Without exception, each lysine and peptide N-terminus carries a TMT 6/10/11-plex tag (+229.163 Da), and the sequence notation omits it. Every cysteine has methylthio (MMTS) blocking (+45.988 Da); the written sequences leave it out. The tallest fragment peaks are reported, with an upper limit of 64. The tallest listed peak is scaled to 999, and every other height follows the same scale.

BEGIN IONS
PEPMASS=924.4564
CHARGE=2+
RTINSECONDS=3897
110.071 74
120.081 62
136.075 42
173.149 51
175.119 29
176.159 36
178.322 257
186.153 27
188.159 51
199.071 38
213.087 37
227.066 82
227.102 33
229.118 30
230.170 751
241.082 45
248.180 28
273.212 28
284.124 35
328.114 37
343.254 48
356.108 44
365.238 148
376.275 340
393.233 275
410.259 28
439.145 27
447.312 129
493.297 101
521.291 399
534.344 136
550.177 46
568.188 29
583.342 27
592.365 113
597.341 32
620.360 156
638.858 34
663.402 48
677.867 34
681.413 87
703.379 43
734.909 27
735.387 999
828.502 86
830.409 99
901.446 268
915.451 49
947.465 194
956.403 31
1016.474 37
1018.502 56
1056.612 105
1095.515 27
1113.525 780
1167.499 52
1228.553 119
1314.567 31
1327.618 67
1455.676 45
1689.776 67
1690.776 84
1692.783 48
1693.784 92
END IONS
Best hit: YQVDPDACFSAK [99%]
PTMs: only the fixed ones
Calculated mass: 1846.8999 Da
Bonds covered: 11 of 11
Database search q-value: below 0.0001
Protein match: Non-selective voltage-gated ion channel VDAC1 (Vdac1, Q60932)
Organism: Mus musculus
Observed mass: 1846.898 Da
Fragment assignments:
120.081: immonium F
136.075: immonium Y
213.087: internal-DP
230.170: tag ion
284.124: internal-PDA
328.114: internal-DPD
365.238: a(1)
376.275: y(1)
393.233: b(1)
447.312: y(2)
493.297: a(2)
521.291: b(2)
534.344: y(3)
592.365: a(3)
620.360: b(3)
663.402: y(4)-H2O
681.413: y(4)
735.387: b(4)
830.409: y(5)
901.446: y(6)
915.451: precursor-H2O²⁺
947.465: b(6)
1016.474: y(7)
1018.502: b(7)
1095.515: y(8)-H2O
1113.525: y(8)
1167.499: b(8)
1228.553: y(9)
1314.567: b(9)
1327.618: y(10)
1455.676: y(11)

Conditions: Taxonomy: Mus musculus. Conditions of this sample: strain: C57BL/6J; material: quadriceps muscle; extract: TiO2 phosphopeptide enrichment (acetyl-lysine flow-through); sex: female; mixed groups: young, aged, aged + Corylin, pooled reference. Protein digestion was performed with trypsin. Run on Orbitrap Fusion Lumos.